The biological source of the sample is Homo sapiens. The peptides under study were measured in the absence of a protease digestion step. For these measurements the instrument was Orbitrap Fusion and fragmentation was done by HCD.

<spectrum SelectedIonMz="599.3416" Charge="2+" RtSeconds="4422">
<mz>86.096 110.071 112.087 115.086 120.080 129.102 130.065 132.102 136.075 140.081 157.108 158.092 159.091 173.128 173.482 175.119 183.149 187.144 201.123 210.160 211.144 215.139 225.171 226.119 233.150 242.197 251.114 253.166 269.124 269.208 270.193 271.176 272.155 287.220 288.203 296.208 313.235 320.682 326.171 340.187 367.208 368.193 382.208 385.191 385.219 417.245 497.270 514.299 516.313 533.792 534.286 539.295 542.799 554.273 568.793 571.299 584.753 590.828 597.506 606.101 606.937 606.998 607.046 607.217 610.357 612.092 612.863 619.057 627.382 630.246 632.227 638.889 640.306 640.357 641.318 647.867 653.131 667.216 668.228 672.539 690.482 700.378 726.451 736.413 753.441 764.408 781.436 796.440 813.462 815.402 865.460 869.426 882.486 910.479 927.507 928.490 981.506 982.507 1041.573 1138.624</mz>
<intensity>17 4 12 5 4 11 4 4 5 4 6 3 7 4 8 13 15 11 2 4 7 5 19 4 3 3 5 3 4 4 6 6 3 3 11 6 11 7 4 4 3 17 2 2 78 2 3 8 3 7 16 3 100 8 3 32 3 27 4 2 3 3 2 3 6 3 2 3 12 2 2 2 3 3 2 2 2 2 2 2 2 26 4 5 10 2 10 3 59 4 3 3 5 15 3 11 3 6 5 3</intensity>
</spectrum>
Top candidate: RLDWPIERL, 0.99
Molecular formula: C55H88N16O14
Mass error: +1.7 ppm
Backbone bonds with an ion: 7 of 8
From protein: SH3KBP1-binding protein 1 (SHKBP1, Q8TBC3)
Position in protein: 233-241
Taxon: Homo sapiens
Annotated peaks: b3 at 385.219; y6 at 813.462; b4 at 571.299; parent-NH3^2 at 590.828; Imm-L/I at 86.096; b3-NH3 at 368.193; int PI-CO at 183.149; b7 at 910.479; y5 at 627.382; Imm-R-NH3 at 112.087; y2 at 288.203; y7 at 928.490; b6 at 781.436; a6 at 753.441; b4-NH3 at 554.273; Imm-W at 159.091; int PI at 211.144; b8^2 at 533.792; y5-NH3 at 610.357; y2-NH3 at 271.176; b2 at 270.193; y8 at 1041.573; a7 at 882.486; y1 at 132.102; int PIE at 340.187; b2-NH3 at 253.166; y6-NH3 at 796.440; a2 at 242.197; b3-H2O at 367.208; y3 at 417.245; b6-NH3 at 764.408